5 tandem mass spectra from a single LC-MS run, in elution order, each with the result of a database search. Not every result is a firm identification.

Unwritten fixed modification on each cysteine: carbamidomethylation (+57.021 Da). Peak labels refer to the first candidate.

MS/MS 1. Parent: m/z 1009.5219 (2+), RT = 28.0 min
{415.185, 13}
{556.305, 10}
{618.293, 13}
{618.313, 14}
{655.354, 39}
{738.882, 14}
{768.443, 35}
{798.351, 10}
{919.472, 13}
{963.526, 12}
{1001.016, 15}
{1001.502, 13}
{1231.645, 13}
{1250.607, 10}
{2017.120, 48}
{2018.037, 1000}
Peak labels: 2018.037 is parent | 655.354 is b6 | 768.443 is b7 | 1001.016 is parent-NH3²⁺ | 738.882 is y15²⁺ | 618.293 is y5 | 1250.607 is y13
First choice: GKPCVILHGGPGGAVNPTMR
Certainty: 0.60

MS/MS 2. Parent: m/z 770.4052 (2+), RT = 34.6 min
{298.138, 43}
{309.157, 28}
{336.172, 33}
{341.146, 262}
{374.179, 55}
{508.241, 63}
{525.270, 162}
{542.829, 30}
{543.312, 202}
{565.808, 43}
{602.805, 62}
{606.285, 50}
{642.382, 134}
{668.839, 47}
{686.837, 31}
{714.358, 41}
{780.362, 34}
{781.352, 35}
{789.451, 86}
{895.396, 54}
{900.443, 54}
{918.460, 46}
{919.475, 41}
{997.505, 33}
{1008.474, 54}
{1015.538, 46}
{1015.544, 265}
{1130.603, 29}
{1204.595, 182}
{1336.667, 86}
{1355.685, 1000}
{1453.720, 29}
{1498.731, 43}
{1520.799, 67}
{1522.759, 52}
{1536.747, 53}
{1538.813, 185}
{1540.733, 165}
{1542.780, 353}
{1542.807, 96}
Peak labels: 1355.685 is y12 | 1015.544 is y9 | 341.146 is internal PEN | 543.312 is y5 | 525.270 is b5 | 642.382 is y6 | 789.451 is y7 | 508.241 is b5-NH3 | 298.138 is internal APE | 997.505 is b9
First choice: LAPENPEFVPAVEK
Certainty: 0.90
PTMs: none
Molecular formula: C71H110N16O22
Precursor error: -1.4 ppm
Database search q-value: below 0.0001
Protein match: TldD/PmbA family protein (CCNA_02915, A0A0H3CB00)
Residues: 91-104

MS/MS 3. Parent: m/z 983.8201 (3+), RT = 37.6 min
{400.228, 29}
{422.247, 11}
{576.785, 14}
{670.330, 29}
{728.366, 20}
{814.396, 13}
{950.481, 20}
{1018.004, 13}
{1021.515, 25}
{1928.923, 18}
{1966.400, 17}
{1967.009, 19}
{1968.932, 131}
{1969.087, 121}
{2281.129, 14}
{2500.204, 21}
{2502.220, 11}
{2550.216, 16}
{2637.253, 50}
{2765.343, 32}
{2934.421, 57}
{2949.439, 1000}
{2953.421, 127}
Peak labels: 2949.439 is parent | 2637.253 is y24 | 2765.343 is y25 | 670.330 is b6 | 400.228 is y3 | 1021.515 is y9 | 2500.204 is y23 | 950.481 is y8 | 1928.923 is b18 | 2550.216 is b24 | 576.785 is y10²⁺ | 814.396 is b15²⁺
First choice: ALQHGYFTEHGTTLAGLMANHGIEPQR
Certainty: 0.90
PTMs: none
Molecular formula: C129H197N39O39S
Precursor error: +1.1 ppm
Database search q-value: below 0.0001
Protein match: Pyrimidine 5'-nucleotidase family protein (CCNA_00284, A0A0H3C5K2)
Residues: 51-77

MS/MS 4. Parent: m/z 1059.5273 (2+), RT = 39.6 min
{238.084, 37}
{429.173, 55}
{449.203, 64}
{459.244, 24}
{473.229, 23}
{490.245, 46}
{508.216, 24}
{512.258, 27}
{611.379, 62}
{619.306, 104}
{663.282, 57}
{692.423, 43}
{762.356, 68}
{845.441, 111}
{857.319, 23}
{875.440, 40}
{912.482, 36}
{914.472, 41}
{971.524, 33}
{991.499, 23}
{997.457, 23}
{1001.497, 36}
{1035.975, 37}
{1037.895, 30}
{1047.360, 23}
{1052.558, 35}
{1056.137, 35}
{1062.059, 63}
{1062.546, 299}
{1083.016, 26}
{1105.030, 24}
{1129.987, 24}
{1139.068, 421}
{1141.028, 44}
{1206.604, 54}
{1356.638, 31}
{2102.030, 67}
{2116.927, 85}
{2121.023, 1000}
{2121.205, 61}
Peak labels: 845.441 is y15²⁺ | 762.356 is b7 | 663.282 is b6 | 429.173 is b4 | 1206.604 is b11 | 490.245 is y4 | 875.440 is b8 | 508.216 is b5-H2O
First choice: NAENPHVLMLSPPLDMSPR
Certainty: 0.90
PTMs: none
Molecular formula: C91H148N26O28S2
Precursor error: +0.1 ppm
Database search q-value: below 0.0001
Protein match: Short chain dehydrogenase (CCNA_00405, A0A0H3C4I2)
Residues: 137-155

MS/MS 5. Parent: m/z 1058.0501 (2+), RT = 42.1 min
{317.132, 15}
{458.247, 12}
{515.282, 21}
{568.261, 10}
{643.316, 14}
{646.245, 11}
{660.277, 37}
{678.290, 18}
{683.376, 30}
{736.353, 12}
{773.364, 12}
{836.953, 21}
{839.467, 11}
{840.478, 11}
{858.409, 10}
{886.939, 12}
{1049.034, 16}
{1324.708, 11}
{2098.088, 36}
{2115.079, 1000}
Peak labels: 2115.079 is parent | 660.277 is b6-H2O | 683.376 is y7 | 515.282 is y5 | 678.290 is b6 | 1049.034 is parent-H2O²⁺ | 773.364 is b7-H2O | 1324.708 is y13 | 839.467 is y8 | 840.478 is y8 13C
First choice: GAWESFIIASVDRPAPGVDK
Certainty: 0.90
PTMs: none
Molecular formula: C96H147N25O29
Precursor error: +2.8 ppm
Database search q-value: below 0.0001
Protein match: Family 67 glycosyl hydrolase protein (CCNA_00578, A0A0H3C783)
Residues: 130-149

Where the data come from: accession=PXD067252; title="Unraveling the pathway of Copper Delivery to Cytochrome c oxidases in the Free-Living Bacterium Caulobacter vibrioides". Species sampled: Caulobacter vibrioides NA1000. Experimental condition: strain: NA1000; material: whole cells. The sample was digested using trypsin. MS instrument: timsTOF Pro.